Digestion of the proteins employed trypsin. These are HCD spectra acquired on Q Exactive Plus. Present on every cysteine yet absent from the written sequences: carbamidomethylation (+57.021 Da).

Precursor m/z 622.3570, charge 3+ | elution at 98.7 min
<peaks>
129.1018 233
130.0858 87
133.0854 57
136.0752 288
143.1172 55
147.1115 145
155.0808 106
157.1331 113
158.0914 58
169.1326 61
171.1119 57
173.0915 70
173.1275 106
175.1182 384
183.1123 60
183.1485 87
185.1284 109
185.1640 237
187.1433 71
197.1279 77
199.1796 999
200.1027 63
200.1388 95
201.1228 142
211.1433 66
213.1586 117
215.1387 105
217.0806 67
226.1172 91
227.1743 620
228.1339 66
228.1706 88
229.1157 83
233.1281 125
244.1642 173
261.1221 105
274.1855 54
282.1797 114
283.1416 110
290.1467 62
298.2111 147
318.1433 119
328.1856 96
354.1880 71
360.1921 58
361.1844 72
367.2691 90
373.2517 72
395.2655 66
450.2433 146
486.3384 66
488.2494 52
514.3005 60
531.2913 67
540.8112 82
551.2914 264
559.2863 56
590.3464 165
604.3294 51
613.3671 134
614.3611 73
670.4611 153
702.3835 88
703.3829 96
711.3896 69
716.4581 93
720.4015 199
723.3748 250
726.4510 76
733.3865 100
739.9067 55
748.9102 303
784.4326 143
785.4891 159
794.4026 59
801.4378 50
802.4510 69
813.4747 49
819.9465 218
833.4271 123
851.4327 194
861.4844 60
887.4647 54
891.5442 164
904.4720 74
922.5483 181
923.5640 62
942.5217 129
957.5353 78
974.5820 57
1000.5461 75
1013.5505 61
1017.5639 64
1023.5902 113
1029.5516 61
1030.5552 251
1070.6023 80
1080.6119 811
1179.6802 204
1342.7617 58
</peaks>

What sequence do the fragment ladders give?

The precursor at m/z 622.3570, charge 3+, has a neutral mass of 1864.049 Da.

Here is the y series, read from the C-terminus and starting from water plus a proton (19.018):
y1 175.1182: +156.1004 = R
y2 274.1855: +99.0673 = V
y3 373.2517: +99.0662 = V
y4 486.3384: +113.0867 = L/I
y6 670.4611: +184.1227 = maybe A + L/I; order not shown
y7 785.4891: +115.0280 = D
y8 922.5483: +137.0592 = H
y9 1023.5902: +101.0419 = T
y10 1080.6119: +57.0217 = G
y11 1179.6802: +99.0683 = V
y12 1342.7617: +163.0815 = Y
Remainder from the last y ion to MH+: 522.29 = residues not identified by this step

In the b series, reading runs from the N-terminus and begins at a proton (1.007):
b2 227.1743: +226.1670 = tentatively L/I + L/I
b3 298.2111: +71.0368 = A

The complement of y 1342.7617 lies 225.09 from b 298.2111: residues not identified by this step

Result: [gap 226.1670]A[gap 225.09]YVGTHD[gap 184.1227]LVVR, incomplete where a mass is shown. Any L could be I.

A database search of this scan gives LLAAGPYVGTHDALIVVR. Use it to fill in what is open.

LL accounts for the 226.1670 gap (calc. 226.168).
AGP accounts for the 225.09 gap (calc. 225.111).
AL accounts for the 184.1227 gap (calc. 184.121).
The whole peptide comes to 1864.057 Da, against 1864.049 measured.

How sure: 0.99
Ions assigned:
m/z 136.08: Imm-Y
m/z 155.08: internal GP
m/z 157.13: internal LA-CO
m/z 158.09: y1-NH3
m/z 175.12: y1
m/z 185.13: internal LA
m/z 185.16: internal IV-CO
m/z 199.18: a2
m/z 200.10: internal AAG
m/z 213.16: internal IV
m/z 226.12: internal AGP
m/z 227.17: b2
m/z 233.13: internal PY-CO
m/z 261.12: internal PY
m/z 274.19: y2
m/z 298.21: b3
m/z 318.14: internal GPY
m/z 360.19: internal PYV
m/z 373.25: y3
m/z 486.34: y4
m/z 540.81: y10²⁺
m/z 590.35: y11²⁺
m/z 670.46: y6
m/z 711.39: y13-H2O²⁺
m/z 720.40: y13²⁺
m/z 739.91: y14-H2O²⁺
m/z 748.91: y14²⁺
m/z 784.43: y15²⁺
m/z 785.49: y7
m/z 819.95: y16²⁺
m/z 922.55: y8
m/z 1023.59: y9
m/z 1080.61: y10
m/z 1179.68: y11
m/z 1342.76: y12